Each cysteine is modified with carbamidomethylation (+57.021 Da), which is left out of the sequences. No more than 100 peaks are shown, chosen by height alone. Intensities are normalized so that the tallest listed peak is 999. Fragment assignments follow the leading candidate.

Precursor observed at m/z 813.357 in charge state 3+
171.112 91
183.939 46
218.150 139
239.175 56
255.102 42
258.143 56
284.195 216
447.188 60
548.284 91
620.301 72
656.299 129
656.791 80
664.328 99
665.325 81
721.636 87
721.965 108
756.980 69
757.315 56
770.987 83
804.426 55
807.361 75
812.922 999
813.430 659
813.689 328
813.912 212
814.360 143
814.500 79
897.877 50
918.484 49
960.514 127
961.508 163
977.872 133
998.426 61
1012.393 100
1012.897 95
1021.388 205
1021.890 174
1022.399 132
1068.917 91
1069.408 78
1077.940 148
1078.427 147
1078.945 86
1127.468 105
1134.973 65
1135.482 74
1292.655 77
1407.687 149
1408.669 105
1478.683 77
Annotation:
mz,ion
998.426,y8+
1127.468,y9+
977.872,y17++
1021.388,y18++
1077.940,y19++
171.112,b2+
284.195,b3+
258.143,y2-H2O+
1012.393,y18-H2O++
1068.917,y19-H2O++
1012.897,y18-H2O++ isotope
1021.890,y18++ isotope
1022.399,y18++ 2nd isotope
Leading candidate: GIILSGGPNSVYDEGSFRCDEK + a calcium ion in place of two protons (+37.947 Da) (site open) (0.40)

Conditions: Origin (species): Bacillus atrophaeus ATCC 9372. Sample details: strain: ATCC 9372; material: spores; extract: SDS-PAGE single band, trypsin digest. Digestion enzyme: trypsin. MS/MS acquired on Q Exactive HF.